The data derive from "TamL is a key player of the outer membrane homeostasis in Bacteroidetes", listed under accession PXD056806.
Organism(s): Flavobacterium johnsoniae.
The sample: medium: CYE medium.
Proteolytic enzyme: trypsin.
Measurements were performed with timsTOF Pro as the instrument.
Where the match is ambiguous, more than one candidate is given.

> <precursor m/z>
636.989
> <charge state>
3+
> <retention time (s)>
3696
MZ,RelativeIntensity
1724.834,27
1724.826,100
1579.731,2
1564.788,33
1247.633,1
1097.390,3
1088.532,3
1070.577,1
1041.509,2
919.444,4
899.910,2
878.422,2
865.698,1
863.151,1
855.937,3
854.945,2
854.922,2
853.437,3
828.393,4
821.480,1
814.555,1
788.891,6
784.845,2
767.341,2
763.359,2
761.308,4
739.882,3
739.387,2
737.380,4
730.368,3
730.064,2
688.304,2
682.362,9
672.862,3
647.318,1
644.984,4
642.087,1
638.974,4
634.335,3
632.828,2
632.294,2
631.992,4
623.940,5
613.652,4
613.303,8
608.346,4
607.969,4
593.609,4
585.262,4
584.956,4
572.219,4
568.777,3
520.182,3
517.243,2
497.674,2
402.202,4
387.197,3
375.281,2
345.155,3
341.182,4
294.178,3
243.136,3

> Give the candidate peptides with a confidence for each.
1. ALC[Carbamidomethyl]SNVIREEENSFLK - 99%

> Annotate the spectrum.
345.155 = b3; 608.346 = y5; 613.303 = y15+++; 632.828 = y10++; 682.362 = y11++; 730.368 = y12-H2O++; 737.380 = y6; 739.387 = y12++; 919.444 = y15++; 1247.633 = y10-NH3; 1564.788 = y13; 1724.826 = y14